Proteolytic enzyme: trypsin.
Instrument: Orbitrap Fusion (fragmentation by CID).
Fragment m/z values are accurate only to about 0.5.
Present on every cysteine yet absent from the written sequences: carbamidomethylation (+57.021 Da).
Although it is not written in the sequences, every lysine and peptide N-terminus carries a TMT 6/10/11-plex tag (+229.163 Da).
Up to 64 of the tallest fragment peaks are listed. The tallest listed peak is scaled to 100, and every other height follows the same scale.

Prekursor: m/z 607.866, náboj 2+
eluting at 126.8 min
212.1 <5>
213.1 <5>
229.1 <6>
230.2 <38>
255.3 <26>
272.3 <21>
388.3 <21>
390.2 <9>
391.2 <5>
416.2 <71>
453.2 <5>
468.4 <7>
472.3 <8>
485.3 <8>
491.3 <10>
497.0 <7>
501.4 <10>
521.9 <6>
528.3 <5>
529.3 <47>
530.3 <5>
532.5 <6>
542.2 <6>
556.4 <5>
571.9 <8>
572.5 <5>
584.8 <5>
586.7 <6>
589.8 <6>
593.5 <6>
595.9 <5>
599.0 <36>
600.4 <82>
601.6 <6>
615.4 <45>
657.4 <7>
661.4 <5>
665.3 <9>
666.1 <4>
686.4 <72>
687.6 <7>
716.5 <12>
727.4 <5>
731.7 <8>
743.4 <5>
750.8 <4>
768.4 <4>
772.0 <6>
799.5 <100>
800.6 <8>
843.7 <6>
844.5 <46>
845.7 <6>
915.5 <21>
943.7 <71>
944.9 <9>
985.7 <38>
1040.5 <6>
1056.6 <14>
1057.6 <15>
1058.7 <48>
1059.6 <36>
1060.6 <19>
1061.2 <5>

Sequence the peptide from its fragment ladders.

The neutral mass of the precursor (m/z 607.866, 2+) is 1213.717 Da.

y ions read from the C-terminal end; the starting point is water plus a proton (19.018):
y2 272.3: +253.3 = possibly P + R (order not shown)
y? 615.4: +343.1 = an open gap
y? 686.4: +71.0 = A
y? 799.5: +113.1 = L/I
From the last y ion to the whole peptide (MH+): 415.2 = W with the terminal +229.16

From a start of one proton (1.007), the b ions read from the N-terminal end:
b1 416.2: +415.2 = W with the terminal +229.16
b2 529.3: +113.1 = L/I
b3 600.4: +71.1 = A
b5 844.5: +244.1 = possibly D + E, or F + P, or L/I + M, or M(+15.99) + P (order not shown)
b6 943.7: +99.2 = V
b7 1040.5: +96.8 = P
The gap from the last b ion to the whole peptide (MH+, less water) is 156.2, which corresponds to R

Putting the steps together: WLA<gap 244.1>VPR. This is not a full sequence. Leu and Ile weigh the same, so both are written L.

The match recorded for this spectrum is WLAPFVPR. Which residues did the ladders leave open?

PF weighs 244.121, for the gap of 244.1.
Peptide mass: 1213.717 Da (calculated).

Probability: 99%
Peak assignments:
272.3	y2
388.3	a1
416.2	b1
501.4	a2
529.3	b2
530.3	b2 isotope
599.0	precursor-H2O^2
600.4	b3
615.4	y5
686.4	y6
687.6	y6 isotope
799.5	y7
800.6	y7 isotope
844.5	b5
943.7	b6
1040.5	b7